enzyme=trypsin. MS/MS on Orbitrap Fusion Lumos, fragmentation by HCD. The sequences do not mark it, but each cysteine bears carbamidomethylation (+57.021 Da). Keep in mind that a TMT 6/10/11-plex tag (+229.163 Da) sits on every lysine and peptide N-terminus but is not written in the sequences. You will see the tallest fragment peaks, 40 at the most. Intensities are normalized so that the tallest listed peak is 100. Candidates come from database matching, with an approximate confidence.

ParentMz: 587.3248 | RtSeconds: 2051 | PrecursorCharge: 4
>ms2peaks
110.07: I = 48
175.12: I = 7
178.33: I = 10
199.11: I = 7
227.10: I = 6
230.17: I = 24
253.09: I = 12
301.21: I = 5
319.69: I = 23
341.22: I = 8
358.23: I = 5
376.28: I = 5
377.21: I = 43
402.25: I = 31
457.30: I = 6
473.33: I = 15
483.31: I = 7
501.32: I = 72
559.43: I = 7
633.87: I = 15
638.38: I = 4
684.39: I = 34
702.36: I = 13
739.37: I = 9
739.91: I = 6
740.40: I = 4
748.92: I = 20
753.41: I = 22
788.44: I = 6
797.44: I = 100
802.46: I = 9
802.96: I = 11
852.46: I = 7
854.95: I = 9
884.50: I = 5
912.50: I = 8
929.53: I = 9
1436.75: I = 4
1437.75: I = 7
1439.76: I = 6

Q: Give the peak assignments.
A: 110.07 -> Imm-H; 175.12 -> y1+; 199.11 -> PE-CO internal; 227.10 -> PE internal; 230.17 -> intact tag; 253.09 -> HD internal; 301.21 -> b1+; 319.69 -> b4++; 377.21 -> b5++; 402.25 -> b2+; 473.33 -> a3+; 483.31 -> b3-H2O+; 501.32 -> b3+; 633.87 -> y9++; 638.38 -> b4+; 684.39 -> y10++; 739.37 -> y6+; 739.91 -> y11-H2O++; 740.40 -> y11-NH3++; 748.92 -> y11++; 753.41 -> b5+; 788.44 -> y12-H2O++; 797.44 -> y12++; 852.46 -> y7+; 854.95 -> y13++

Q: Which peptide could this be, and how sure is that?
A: ATVHDPETGKLTTAQYR
Confidence: 0.99
Alternative assignments: -

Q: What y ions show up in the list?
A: y1, y6, y7, y9, y10, y11, y12 and y13.

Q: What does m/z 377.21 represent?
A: The peak at m/z 377.21 comes from b5++, that is, the first 5 residues (ATVHD), charge 2+.